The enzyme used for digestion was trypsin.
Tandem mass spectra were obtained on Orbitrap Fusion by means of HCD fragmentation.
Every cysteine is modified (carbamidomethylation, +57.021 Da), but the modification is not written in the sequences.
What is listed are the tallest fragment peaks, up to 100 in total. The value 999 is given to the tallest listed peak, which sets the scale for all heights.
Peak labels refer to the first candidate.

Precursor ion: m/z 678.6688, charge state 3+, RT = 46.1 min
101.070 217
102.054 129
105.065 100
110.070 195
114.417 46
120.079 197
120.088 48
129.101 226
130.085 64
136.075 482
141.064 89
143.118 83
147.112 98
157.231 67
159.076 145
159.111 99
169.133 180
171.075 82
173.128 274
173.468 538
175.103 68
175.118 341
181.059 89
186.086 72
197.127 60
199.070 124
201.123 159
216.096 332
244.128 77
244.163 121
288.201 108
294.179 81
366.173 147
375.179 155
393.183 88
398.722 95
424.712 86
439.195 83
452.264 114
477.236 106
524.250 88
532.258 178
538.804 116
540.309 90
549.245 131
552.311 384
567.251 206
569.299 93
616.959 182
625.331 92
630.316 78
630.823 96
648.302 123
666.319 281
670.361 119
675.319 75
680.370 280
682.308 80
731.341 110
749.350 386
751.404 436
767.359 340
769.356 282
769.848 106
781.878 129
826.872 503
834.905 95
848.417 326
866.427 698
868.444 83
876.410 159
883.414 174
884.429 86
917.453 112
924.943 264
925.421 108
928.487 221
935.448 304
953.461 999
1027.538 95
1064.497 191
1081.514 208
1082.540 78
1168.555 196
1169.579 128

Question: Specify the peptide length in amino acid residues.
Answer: Number of residues: 18.

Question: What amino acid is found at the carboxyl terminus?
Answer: Arginine (R)

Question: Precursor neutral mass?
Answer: It is 2032.985 Da, since (m/z − 1.00728) × 3 gives that value.

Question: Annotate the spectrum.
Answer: y1 +R at 175.118, y2 +L at 288.201, y4 +TY at 552.311, y5 +Q at 680.370, y6 +A at 751.404, b4 at 439.195, b5 +Q at 567.251, b6 +V at 666.319, b7 +T at 767.359, b8 +V at 866.427, b9 +S at 953.461, b9++ at 477.236, b10 +Q at 1081.514, b11 +S at 1168.555, b5-H2O at 549.245, b6-H2O at 648.302, b7-H2O at 749.350, b7-H2O++ at 375.179, b8-H2O at 848.417, b8-H2O++ at 424.712, b9-H2O at 935.448, b10-NH3 at 1064.497, b10-H2O++ at 532.258, a1 at 102.054, internal VT-CO at 173.128, internal VT at 201.123, internal SQ at 216.096, immonium Q at 101.070, immonium H at 110.070, immonium Y at 136.075

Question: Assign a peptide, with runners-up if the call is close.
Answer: {"ETAHQVTVSQSDAQTYLR": "99%"}

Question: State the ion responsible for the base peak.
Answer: For m/z 953.461, the assignment is b9: the first 9 residues (ETAHQVTVS), charge 1+.

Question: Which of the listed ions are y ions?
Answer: y1, y2, y4, y5 and y6.

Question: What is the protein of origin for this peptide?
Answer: Laminin subunit alpha-2 (ROHU_012453, A0A498LL75), residues 466 to 483; it is shared, with other genes numbering 1.

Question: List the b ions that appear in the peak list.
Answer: b4, b5, b6, b7, b8, b9, b10 and b11.